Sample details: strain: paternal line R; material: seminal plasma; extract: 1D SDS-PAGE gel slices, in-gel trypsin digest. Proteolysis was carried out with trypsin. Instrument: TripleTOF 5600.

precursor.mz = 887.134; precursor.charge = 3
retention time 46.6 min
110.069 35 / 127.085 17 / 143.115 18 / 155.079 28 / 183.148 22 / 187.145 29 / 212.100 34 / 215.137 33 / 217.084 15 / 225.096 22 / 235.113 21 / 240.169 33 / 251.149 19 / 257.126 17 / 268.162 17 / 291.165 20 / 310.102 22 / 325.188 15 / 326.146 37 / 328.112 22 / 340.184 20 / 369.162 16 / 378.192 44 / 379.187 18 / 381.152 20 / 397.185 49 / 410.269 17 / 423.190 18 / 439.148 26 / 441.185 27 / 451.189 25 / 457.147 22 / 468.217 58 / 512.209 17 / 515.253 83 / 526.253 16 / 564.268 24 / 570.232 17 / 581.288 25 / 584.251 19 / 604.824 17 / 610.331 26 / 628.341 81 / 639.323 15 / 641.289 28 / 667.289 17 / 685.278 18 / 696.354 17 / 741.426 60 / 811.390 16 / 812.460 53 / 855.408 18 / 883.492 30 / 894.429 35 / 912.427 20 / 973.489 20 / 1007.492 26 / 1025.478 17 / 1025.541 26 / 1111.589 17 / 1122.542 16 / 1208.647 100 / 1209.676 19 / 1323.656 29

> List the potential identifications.
GLGPIEEDTILVVDPNNAAILHSSGK (secure, 99%)

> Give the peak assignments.
  291.165 y3
  378.192 y4
  515.253 y5
  628.341 y6
  741.426 y7
  812.460 y8
  883.492 y9
  1111.589 y11
  1208.647 y12
  604.824 y12^2
  1323.656 y13
  325.188 b4
  696.354 b7
  811.390 b8
  912.427 b9
  610.331 y6-18
  894.429 b9-18
  1007.492 b10-18
  127.085 int(GP-28)
  155.079 int(GP)
  187.145 int(TI-28)
  215.137 int(TI)
  225.096 int(HS)
  251.149 int(LH)
  257.126 int(NAA)
  268.162 int(LGP)
  326.146 int(PNN)
  340.184 int(PIE)
  397.185 int(PNNA)
  468.217 int(PNNAA)
  584.251 int(PIEED)
  110.069 immonium H

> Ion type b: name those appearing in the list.
b4, b7, b8 and b9.

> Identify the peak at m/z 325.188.
m/z 325.188 is labelled b4, which refers to the first 4 residues (GLGP), charge 1+.

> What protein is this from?
Peptidylglycine alpha-amidating monooxygenase (PAM, G1SFR5), residues 552 to 577.